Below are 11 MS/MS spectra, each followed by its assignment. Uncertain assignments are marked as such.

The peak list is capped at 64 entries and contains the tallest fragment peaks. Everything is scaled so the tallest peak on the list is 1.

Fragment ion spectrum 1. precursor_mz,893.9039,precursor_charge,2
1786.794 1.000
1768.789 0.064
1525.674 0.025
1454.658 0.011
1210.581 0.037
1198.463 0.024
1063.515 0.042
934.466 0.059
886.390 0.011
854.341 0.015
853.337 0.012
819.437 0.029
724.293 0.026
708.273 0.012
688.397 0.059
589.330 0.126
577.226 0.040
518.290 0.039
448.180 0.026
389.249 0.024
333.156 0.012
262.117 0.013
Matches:
  FNADEFEDMVAEK(+86.04)R (90%)
Explained intensity: 94%
Order taken from the database: F1-N2, K13-R14
Fragment assignments:
b2 262.117
b3 333.156
y2 389.249
b4 448.180
y3 518.290
b5 577.226
y4 589.330
y5 688.397
b6 724.293
y6 819.437
b7 853.337
y7 934.466
y8 1063.515
b10 1198.463
y9 1210.581
y11 1454.658
y12 1525.674
precursor 1786.794

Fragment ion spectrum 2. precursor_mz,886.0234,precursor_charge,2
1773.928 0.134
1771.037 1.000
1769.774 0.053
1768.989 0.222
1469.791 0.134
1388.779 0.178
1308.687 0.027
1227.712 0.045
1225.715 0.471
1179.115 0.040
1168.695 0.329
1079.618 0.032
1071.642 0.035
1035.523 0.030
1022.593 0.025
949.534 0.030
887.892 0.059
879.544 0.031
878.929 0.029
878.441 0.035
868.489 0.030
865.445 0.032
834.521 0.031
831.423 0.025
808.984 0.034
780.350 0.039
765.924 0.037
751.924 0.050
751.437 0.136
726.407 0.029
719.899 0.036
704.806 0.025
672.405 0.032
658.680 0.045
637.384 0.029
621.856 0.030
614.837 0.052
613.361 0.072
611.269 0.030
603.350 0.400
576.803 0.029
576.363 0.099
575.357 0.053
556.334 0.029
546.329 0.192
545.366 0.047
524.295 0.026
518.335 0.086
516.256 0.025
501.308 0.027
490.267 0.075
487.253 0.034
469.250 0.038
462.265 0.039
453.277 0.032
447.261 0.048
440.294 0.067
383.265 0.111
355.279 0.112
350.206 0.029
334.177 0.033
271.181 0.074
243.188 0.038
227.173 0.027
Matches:
  GVILYGPPGTGKTLLAK(+86.04) (20%)
  GVILYGPPGTGK(+86.04)TLLAK (20%)
  other (60%)
The fragments leave the site open.
Fragment assignments (top candidate):
int(LYG) 334.177
b4 383.265
int(ILYG) 447.261
a5 518.335
b5 546.329
a6 575.357
b6 603.350
y12 2+ 613.361
y14 2+ 751.437
y10 1071.642
y11 1168.695
y12 1225.715
y13 1388.779
precursor 1771.037

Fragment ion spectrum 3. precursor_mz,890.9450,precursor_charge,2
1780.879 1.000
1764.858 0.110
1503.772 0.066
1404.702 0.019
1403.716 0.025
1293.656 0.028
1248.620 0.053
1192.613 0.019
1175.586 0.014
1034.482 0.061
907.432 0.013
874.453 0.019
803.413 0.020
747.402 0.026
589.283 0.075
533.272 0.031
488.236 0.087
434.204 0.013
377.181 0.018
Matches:
  YNVGVK(+86.04)C(+57.02)ATITPDEK (90%)
Explained intensity: 92%
Source protein: Isocitrate dehydrogenase [NADP] cytoplasmic (Idh1, O88844)
Taxon: Mus musculus
Order taken from the database: Y1-N2, T9-I10, P12-K15
Fragment assignments:
b3 377.181
b4 434.204
y4 488.236
b5 533.272
y5 589.283
b6 747.402
y7 803.413
y8 874.453
b7 907.432
y9 1034.482
b10-NH3 1175.586
b10 1192.613
y10 1248.620
b11 1293.656
y12 1404.702
y13 1503.772
precursor 1780.879

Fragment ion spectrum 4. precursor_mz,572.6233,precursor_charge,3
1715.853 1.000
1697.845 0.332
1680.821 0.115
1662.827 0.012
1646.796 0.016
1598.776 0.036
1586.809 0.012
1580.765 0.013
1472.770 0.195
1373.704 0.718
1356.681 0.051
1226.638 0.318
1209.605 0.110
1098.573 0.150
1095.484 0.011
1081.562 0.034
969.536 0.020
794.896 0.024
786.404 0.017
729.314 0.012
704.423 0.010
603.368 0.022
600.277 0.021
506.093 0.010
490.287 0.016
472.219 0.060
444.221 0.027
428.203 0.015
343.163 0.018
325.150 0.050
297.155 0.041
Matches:
  ENVFQEHQTLK(+86.04)EK (90%)
Explained intensity: 81%
Source protein: Src substrate cortactin (Cttn, Q60598)
Taxon: Mus musculus
Order taken from the database: H7-Q8, K11-K13
Fragment assignments:
b3-H2O 325.150
b3 343.163
b4-H2O 472.219
y3 490.287
b5-H2O 600.277
y4 603.368
y5 704.423
b6-H2O 729.314
y7 969.536
y8-NH3 1081.562
b9-H2O 1095.484
y8 1098.573
y9-NH3 1209.605
y9 1226.638
y10-NH3 1356.681
y10 1373.704
y11 1472.770
y12 1586.809
precursor 1715.853

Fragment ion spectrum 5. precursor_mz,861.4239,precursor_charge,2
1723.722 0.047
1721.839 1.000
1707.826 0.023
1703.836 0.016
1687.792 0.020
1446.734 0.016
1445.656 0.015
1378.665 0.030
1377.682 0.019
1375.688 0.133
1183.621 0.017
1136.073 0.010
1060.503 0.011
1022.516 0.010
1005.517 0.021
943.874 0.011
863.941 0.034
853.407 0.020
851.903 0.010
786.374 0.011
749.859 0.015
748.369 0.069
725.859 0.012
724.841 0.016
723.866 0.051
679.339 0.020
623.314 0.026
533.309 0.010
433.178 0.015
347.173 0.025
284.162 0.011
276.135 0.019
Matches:
  FQAPSGEEK(+86.04)ESWIK (35%)
  other (65%)
Fragment assignments:
b2 276.135
b3 347.173
y4 533.309
y11-H2O 2+ 679.339
y12 2+ 723.866
y7 1005.517
b9 1060.503
y11 1375.688
b12-NH3 1445.656
y12 1446.734
precursor 1721.839

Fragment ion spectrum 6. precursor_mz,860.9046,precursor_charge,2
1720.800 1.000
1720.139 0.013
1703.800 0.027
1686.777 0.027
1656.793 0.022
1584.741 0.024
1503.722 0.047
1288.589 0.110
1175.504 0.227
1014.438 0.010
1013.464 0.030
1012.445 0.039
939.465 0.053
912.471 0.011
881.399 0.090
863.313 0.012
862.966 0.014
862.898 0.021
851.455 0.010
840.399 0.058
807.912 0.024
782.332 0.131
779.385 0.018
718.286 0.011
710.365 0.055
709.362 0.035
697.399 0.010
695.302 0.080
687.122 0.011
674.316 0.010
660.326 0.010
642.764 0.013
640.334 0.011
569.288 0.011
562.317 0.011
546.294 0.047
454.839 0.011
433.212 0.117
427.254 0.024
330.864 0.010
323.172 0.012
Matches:
  M(+15.99)AK(+86.04)LYMVSDASGSMK (40%)
  other (60%)
Fragment assignments:
b3 433.212
b4 546.294
y7 695.302
b5 709.362
y8 782.332
b6 840.399
y9 881.399
b7 939.465
y10 1012.445
y11 1175.504
y12 1288.589
precursor 1720.800

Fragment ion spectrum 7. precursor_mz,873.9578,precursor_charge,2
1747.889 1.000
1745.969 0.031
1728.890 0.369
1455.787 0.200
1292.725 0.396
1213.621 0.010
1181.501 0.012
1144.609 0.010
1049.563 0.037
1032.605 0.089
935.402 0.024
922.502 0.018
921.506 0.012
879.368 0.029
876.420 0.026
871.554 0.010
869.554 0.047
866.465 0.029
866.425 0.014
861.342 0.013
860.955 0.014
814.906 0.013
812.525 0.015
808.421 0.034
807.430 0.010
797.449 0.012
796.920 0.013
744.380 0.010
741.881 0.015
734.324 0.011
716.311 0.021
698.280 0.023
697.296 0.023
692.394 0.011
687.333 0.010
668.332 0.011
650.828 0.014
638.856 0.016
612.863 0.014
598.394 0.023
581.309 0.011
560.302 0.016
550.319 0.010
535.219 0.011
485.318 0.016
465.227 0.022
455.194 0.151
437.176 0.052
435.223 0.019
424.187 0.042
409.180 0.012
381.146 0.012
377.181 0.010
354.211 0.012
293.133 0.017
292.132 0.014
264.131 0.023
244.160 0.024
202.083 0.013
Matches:
  QYYPYYGK(+86.04)LLQPK (90%)
Explained intensity: 38%
Source protein: Sodium/potassium-transporting ATPase subunit beta-1 (Atp1b1, P14094)
Taxon: Mus musculus
Specificity: one end was not made by the enzyme
Order taken from the database: Q1-Y2, P4-Y5, L9-K13
Fragment assignments:
a2 264.131
b2 292.132
int(YYP) 424.187
int(YGK(+86.04)) 435.223
b3-H2O 437.176
b3 455.194
b4-NH3 535.219
y5 598.394
b5-H2O 697.296
b5-NH3 698.280
int(PYYGK(+86.04)L) 808.421
y6 812.525
b6-NH3 861.342
y7 869.554
b7 935.402
y8 1032.605
y10 1292.725
y11 1455.787

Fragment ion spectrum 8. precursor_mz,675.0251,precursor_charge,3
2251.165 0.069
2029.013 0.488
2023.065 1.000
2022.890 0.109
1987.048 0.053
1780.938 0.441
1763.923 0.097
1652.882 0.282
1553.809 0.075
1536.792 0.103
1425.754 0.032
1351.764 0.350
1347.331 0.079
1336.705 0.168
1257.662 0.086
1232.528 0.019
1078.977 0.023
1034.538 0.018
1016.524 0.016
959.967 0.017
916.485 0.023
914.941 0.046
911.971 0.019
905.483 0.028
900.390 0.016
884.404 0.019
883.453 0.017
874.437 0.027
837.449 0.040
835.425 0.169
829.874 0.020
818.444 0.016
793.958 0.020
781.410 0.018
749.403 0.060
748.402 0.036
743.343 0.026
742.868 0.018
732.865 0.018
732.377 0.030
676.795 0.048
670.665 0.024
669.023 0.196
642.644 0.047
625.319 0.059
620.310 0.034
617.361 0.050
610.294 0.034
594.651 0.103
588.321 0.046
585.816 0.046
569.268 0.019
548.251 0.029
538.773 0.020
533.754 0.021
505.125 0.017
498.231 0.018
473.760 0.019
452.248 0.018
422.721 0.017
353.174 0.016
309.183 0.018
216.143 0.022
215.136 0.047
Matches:
  EIQVQHPAAK(+86.04)SMIEISR (35%)
  other (65%)
Fragment assignments:
a2 215.136
y5 2+ 309.183
b4-H2O 452.248
b10-H2O 2+ 585.816
y5 617.361
precursor-H2O 3+ 669.023
y6 748.402
y7 835.425
b11-H2O 1257.662
y12 1425.754
y13-NH3 1536.792
y13 1553.809
y14 1652.882
y15-NH3 1763.923
y15 1780.938
precursor 2023.065

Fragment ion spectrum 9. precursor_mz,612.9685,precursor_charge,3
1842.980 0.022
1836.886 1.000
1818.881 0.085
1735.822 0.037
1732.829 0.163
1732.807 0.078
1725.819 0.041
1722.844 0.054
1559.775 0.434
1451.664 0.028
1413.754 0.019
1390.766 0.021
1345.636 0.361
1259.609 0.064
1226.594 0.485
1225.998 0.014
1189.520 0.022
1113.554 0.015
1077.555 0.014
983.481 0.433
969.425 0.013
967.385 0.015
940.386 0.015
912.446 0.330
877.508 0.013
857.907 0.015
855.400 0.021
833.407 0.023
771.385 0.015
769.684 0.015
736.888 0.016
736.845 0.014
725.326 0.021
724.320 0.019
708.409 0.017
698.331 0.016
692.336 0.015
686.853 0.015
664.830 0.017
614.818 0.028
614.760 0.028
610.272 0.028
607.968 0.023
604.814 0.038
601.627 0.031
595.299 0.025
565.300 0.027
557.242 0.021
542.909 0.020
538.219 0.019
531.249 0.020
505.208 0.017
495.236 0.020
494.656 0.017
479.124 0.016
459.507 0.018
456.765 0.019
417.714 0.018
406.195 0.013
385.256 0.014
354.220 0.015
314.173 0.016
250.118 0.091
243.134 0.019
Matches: no confident match

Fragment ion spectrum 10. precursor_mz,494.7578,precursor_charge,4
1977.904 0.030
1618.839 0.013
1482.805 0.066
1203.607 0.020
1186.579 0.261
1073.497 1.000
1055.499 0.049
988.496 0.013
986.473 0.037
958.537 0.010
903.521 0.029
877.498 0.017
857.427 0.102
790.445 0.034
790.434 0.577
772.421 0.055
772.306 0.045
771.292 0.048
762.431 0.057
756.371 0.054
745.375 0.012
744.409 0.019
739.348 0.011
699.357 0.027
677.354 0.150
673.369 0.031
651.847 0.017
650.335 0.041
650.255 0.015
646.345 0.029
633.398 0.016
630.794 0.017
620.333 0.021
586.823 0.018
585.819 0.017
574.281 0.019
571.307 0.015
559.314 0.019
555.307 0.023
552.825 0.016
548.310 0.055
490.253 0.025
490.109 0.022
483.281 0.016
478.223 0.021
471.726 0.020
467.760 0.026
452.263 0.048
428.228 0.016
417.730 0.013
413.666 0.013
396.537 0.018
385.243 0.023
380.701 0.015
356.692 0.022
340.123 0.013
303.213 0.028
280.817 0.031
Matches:
  GLK(+86.04)YELISETGGSHDKR (45%)
  other (55%)
Fragment assignments:
y2 303.213
int(SHD) 340.123
b3 385.243
b7 2+ 452.263
precursor-H2O 4+ 490.253
b4 548.310
y4 555.307
int(LK(+86.04)YE) 620.333
y12 2+ 650.335
b5 677.354
y6 699.357
y7-NH3 739.348
y7 756.371
b6-H2O 772.421
b6 790.434
y8 857.427
b7 903.521
y9 986.473
y10-H2O 1055.499
y10 1073.497
y11 1186.579
b10-NH3 1203.607

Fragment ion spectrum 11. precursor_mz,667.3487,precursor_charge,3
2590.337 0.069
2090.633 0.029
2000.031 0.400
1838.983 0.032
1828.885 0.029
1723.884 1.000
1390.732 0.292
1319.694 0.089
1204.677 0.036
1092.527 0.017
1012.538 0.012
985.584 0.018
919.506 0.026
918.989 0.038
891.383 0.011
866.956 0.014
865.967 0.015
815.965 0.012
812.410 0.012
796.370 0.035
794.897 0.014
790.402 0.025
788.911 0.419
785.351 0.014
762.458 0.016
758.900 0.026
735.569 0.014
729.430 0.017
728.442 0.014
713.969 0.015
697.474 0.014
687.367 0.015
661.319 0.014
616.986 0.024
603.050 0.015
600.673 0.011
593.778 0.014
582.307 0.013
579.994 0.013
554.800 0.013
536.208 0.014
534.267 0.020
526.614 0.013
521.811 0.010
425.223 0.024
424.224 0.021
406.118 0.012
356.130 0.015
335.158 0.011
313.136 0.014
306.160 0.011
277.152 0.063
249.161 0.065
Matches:
  YLFWADYGQKPK(+86.04)IER (75%)
  YLFWADYGQK(+86.04)PKIER (10%)
  other (15%)
The fragments leave the site open.
Source protein: Low-density lipoprotein receptor-related protein 2 (Lrp2, A2ARV4)
Taxon: Mus musculus
Fragment assignments (top candidate):
a2 249.161
b2 277.152
b3 424.224
y11-NH3 2+ 687.367
y5 728.442
y12 2+ 788.911
b6 796.370
y14 2+ 918.989
y9 1204.677
y10 1319.694
y11 1390.732
y13 1723.884
precursor 2000.031

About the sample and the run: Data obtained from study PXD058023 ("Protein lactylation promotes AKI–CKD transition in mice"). This one is from Mus musculus. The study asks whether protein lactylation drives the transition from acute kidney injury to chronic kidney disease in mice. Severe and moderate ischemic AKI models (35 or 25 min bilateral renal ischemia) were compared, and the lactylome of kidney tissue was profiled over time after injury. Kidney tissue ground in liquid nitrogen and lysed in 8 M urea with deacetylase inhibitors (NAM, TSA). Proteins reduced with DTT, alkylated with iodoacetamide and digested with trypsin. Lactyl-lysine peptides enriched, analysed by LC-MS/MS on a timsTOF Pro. The proteins were cleaved with trypsin. The data come from timsTOF Pro. Charge deconvolution was applied to those fragments whose charge was readable.